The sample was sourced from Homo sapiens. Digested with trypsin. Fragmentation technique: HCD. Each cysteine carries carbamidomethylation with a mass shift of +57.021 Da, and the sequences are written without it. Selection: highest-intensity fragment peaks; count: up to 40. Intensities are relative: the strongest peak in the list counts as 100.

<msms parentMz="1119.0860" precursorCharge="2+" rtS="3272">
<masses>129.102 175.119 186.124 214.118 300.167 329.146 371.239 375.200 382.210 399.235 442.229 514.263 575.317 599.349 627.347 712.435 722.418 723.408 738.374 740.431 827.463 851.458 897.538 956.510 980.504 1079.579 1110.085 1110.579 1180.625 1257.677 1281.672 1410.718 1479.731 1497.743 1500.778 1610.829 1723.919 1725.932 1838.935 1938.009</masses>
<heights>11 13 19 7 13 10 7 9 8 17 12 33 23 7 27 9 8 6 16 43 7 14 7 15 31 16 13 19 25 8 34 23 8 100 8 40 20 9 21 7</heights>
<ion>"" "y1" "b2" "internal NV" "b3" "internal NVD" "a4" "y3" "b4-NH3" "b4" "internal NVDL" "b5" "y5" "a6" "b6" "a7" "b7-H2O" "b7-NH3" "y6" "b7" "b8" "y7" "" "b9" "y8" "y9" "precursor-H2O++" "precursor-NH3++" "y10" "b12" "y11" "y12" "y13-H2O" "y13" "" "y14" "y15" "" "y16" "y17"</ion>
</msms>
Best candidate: GKNVDLISETTVELYSLAER
Certainty: confident
Mods: none; Elemental formula: C97H161N25O35; Calculated monoisotopic mass: 2236.1587 Da; Error: -0.6 ppm; Intensity explained: 95%; Taxon: Homo sapiens; Precursor neutral mass: 2236.157 Da